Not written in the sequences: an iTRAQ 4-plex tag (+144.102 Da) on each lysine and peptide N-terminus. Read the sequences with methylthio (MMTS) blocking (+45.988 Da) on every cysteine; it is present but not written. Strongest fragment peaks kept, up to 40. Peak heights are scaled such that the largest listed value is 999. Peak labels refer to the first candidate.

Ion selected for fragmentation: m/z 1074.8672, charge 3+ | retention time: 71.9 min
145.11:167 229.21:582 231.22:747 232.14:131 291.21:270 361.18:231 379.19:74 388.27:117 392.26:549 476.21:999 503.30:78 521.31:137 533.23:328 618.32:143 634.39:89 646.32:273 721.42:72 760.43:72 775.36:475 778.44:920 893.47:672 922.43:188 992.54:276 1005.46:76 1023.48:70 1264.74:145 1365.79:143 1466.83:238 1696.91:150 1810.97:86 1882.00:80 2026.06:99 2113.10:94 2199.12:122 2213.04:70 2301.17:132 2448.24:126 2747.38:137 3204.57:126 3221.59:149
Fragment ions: y1 +K 291.21; y2 +T 392.26; y3 +E 521.31; y4 +L 634.39; y5 +S 721.42; y6 +G 778.44; y19 2199.12; b1 +S 232.14; b2 +E 361.18; b3 +N(+0.98) 476.21; b4 +G 533.23; b5 +L 646.32; b6 +E 775.36; b7 +F 922.43; b8 +T 1023.48; y3-H2O 503.30; y6-H2O 760.43; b8-H2O 1005.46; b19-H2O 2213.04; a5 618.32; precursor 3221.59; cleaved tag 145.11
Candidates, best first:
#1 SEN(+0.98)GLEFTSSGSANTETTKVNGSLETK selected as M+1 90%
Modified residues: deamidation on N3 | Calculated mass: 3220.5948 Da | Share of listed intensity explained: 58% | Protein: Non-selective voltage-gated ion channel VDAC1 (Vdac1, Q60932) | Measured neutral mass: 3221.580 Da (M+1 peak)

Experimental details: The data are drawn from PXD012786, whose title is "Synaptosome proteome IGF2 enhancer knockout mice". The origin of the sample is Mus musculus. Striatal synaptosomes isolated by sucrose gradient, run briefly into SDS-PAGE, in-gel trypsin digestion, iTRAQ 4-plex labelling, high-pH reverse-phase fractionation (8 fractions), nano-LC-MS/MS on Q Exactive HF-X, data-dependent acquisition. Conditions of this sample: strain: 129S1 background; material: striatal synaptosomes; itraq channels: wild type and Igf2 enhancer knockout striatum pools. Enzyme: trypsin.